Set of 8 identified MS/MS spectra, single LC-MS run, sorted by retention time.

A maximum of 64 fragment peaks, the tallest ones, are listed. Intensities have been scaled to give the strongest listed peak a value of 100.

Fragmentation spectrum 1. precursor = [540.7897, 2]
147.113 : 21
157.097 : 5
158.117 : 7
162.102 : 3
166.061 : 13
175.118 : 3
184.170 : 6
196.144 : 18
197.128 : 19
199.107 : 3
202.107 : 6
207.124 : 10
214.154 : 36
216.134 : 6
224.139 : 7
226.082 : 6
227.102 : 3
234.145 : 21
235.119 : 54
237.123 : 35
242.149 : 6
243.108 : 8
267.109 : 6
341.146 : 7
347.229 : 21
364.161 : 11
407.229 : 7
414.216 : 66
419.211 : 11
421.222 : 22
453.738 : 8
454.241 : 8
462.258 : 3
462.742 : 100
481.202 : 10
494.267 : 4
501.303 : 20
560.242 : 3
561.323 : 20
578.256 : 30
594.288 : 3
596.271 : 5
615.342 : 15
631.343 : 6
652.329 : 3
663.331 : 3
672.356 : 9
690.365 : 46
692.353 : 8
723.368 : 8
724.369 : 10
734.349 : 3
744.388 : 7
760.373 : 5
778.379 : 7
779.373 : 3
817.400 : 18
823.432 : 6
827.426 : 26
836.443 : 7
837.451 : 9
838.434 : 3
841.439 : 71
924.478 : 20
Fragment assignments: 147.113: y(1) +K | 234.145: y(2) +S | 347.229: y(3) +L | 462.258: y(4) +D | 561.323: y(5) +V | 690.365: y(6) +E | 827.426: y(7) +H | 414.216: y(7)(2+) | 924.478: y(8) +P | 462.742: y(8)(2+) | 157.097: b(2) +GV | 734.349: b(7) | 216.134: y(2)-H2O | 672.356: y(6)-H2O | 453.738: y(8)-H2O(2+) | 364.161: internal PHE | 481.202: internal HEVD | 578.256: internal PHEVD | 454.241: y(8)-H2O(2+) 13C
Putative peptide: GVPHEVDLSK (0.99)
Precursor error: +3.4 ppm
Precursor neutral mass: 1079.565 Da

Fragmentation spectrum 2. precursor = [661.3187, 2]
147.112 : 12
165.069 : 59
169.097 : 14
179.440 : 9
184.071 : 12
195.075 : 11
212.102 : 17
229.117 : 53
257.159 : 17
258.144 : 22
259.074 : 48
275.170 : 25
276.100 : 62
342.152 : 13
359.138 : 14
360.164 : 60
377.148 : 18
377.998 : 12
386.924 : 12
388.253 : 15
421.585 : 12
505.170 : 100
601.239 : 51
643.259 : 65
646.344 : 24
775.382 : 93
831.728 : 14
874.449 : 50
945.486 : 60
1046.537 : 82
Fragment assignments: 147.112: y(1) +K | 275.170: y(2) +Q | 388.253: y(3) +I | 646.344: y(5) +EE | 775.382: y(6) +E | 874.449: y(7) +V | 945.486: y(8) +A | 1046.537: y(9) +T | 276.100: b(2) +M[Oxidation]Q | 377.148: b(3) +T | 257.159: y(2)-H2O | 258.144: y(2)-NH3 | 212.102: b(2)-CH4SO | 259.074: b(2)-NH3 | 359.138: b(3)-H2O | 229.117: internal VE
Putative peptide: M[Oxidation]QTAVEEEIQK (0.99)
Precursor error: -0.2 ppm
Precursor neutral mass: 1320.623 Da

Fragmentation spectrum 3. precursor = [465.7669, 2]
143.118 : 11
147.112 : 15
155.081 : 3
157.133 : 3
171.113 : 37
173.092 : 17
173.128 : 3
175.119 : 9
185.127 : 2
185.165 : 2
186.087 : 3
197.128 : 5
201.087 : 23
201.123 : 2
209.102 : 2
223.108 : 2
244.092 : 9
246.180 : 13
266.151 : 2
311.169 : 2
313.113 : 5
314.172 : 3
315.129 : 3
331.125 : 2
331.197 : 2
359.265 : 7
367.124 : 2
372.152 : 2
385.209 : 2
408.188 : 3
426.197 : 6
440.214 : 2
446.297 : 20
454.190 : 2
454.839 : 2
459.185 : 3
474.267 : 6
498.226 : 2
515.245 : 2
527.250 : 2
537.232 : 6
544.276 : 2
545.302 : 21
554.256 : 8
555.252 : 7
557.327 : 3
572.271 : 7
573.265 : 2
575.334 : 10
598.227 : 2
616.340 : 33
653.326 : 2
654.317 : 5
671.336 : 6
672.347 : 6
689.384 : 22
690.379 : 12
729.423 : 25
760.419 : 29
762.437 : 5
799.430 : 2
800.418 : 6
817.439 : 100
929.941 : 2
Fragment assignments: 147.112: y(1) +K | 246.180: y(2) +V | 359.265: y(3) +L | 446.297: y(4) +S | 575.334: y(5) +E | 689.384: y(6) +N | 760.419: y(7) +A | 817.439: y(8) +G | 171.113: b(2) +LG | 572.271: b(6) | 557.327: y(5)-H2O | 799.430: y(8)-H2O | 800.418: y(8)-NH3 | 554.256: b(6)-H2O | 143.118: a(2) | 173.128: internal SL-CO | 186.087: internal AN | 201.123: internal SL | 244.092: internal NE | 313.113: internal NES-H2O | 315.129: internal ANE | 331.125: internal NES | 372.152: internal GANE
Putative peptide: LGANESLVK (0.99)
Precursor error: +1.1 ppm
Precursor neutral mass: 929.519 Da

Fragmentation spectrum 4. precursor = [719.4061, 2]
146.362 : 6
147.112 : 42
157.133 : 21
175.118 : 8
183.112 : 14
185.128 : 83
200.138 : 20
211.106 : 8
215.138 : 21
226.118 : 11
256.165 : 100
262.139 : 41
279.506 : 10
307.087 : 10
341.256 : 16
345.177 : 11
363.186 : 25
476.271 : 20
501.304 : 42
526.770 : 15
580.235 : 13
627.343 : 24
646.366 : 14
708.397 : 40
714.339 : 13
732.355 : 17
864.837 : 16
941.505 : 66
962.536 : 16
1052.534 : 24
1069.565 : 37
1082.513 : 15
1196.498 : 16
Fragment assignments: 147.112: y(1) +K | 262.139: y(2) +D | 363.186: y(3) +T | 476.271: y(4) +I | 646.366: y(6) +GI | 941.505: y(9) +GHT | 1069.565: y(10) +Q | 627.343: y(12)(2+) +AI | 185.128: b(2) +LA | 256.165: b(3) +A | 962.536: b(10) | 345.177: y(3)-H2O | 1052.534: y(10)-NH3 | 526.770: y(10)-NH3(2+) | 157.133: a(2) | 215.138: internal IT
Putative peptide: LAAIQGHTGIITDK (0.99)
Precursor error: -0.8 ppm
Precursor neutral mass: 1436.798 Da

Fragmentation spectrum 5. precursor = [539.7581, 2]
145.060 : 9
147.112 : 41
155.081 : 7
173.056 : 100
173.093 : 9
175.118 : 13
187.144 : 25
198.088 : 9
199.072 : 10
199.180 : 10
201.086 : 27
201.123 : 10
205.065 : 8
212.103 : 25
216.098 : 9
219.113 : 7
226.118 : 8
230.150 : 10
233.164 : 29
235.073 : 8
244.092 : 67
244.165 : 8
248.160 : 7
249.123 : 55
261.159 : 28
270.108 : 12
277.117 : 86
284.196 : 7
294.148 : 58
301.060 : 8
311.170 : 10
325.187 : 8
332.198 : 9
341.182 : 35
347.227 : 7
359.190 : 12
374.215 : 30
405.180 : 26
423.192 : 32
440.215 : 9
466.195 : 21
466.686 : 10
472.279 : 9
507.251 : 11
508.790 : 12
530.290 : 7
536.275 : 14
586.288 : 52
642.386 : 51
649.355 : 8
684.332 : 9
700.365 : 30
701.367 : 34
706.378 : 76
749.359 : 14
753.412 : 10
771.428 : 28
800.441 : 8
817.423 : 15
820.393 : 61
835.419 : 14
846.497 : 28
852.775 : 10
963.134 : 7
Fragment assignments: 147.112: y(1) +K | 294.148: y(2) +M[Oxidation] | 423.192: y(3) +E | 536.275: y(4) +L | 649.355: y(5) +L | 706.378: y(6) +G | 835.419: y(7) +E | 173.056: b(2) +DG | 244.092: b(3) +A | 230.150: y(2)-CH4SO | 277.117: y(2)-NH3 | 359.190: y(3)-CH4SO | 405.180: y(3)-H2O | 472.279: y(4)-CH4SO | 771.428: y(7)-CH4SO | 145.060: a(2) | 216.098: a(3) | 284.196: internal GLL
Putative peptide: DGAEGLLEM[Oxidation]K (0.99)
Precursor error: +0.4 ppm
Precursor neutral mass: 1077.502 Da

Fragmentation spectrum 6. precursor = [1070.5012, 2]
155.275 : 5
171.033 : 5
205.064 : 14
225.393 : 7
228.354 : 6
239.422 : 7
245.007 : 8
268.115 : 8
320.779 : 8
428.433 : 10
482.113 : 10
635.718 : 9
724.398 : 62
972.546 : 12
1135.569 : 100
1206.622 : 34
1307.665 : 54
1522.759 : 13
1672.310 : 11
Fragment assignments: 724.398: y(7) | 1135.569: y(11) | 1206.622: y(12) +A | 1307.665: y(13) +T | 205.064: b(2) +GM[Oxidation]
Putative peptide: GM[Oxidation]EGDIDVTAPDQAPQGPTPK (0.90)
Precursor error: +4.1 ppm
Precursor neutral mass: 2138.988 Da

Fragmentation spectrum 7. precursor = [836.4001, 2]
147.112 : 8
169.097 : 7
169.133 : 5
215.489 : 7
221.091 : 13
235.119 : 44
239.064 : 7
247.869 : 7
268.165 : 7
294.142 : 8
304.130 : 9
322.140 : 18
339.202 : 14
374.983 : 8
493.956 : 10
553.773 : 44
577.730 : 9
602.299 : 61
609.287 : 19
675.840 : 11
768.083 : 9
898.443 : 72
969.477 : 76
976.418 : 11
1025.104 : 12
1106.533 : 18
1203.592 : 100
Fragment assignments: 898.443: y(8) | 969.477: y(9) +A | 1106.533: y(10) +H | 553.773: y(10)(2+) | 1203.592: y(11) +P | 602.299: y(11)(2+) | 675.840: y(12)(2+) +F | 221.091: b(2) +YG | 322.140: b(3) +T | 304.130: b(3)-H2O | 294.142: a(3) | 235.119: internal PH
Putative peptide: YGTFPHAGYGLGFER (0.90)
Precursor error: +0.9 ppm
Precursor neutral mass: 1670.786 Da

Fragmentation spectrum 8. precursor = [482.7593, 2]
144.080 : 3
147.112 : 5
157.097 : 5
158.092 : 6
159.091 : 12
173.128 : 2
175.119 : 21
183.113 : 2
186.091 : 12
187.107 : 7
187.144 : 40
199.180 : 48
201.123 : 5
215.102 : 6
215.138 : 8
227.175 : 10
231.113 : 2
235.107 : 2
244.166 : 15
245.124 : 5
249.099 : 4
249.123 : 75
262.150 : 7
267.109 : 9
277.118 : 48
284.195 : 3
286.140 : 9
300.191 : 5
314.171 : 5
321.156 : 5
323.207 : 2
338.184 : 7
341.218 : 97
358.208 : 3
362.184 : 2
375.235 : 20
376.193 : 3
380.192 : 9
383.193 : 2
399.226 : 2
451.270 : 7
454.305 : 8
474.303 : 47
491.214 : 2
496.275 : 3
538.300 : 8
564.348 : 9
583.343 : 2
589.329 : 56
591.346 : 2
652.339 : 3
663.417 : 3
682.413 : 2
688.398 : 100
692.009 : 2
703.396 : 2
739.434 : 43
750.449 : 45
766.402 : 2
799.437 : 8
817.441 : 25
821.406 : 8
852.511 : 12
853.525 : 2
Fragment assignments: 175.119: y(1) +R | 262.150: y(2) +S | 375.235: y(3) +L | 474.303: y(4) +V | 589.329: y(5) +D | 688.398: y(6) +V | 817.441: y(7) +E | 277.118: b(2) +FE | 491.214: b(4) +VD | 158.092: y(1)-NH3 | 245.124: y(2)-NH3 | 358.208: y(3)-NH3 | 799.437: y(7)-H2O | 249.123: a(2) | 173.128: internal LS-CO | 183.113: internal LS-H2O | 187.107: internal VD-CO | 201.123: internal LS | 215.102: internal VD | 300.191: internal VLS | 314.171: internal VDV
Putative peptide: FEVDVLSR (0.99)
Precursor error: +1.6 ppm
Precursor neutral mass: 963.504 Da
Looks chimeric with: LLGVEIPPK, 2+, precursor 483.31. Ions: 147.112: y(1) | 227.175: b(2) | 244.166: y(2) | 284.195: b(3) | 341.218: y(3) | 454.305: y(4) | 583.343: y(5) | 682.413: y(6) | 739.434: y(7)

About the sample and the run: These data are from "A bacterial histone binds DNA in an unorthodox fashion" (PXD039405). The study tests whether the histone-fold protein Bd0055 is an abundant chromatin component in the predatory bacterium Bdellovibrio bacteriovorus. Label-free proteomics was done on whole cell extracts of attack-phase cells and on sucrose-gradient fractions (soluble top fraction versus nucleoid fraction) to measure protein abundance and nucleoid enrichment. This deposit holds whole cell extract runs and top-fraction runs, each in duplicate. The sample: organism: Bdellovibrio bacteriovorus; material: cells; extract: whole cell extract; method: Q Exactive, HCD, 120 min gradient. Proteolytic enzyme: trypsin. Fragment ions were generated by HCD.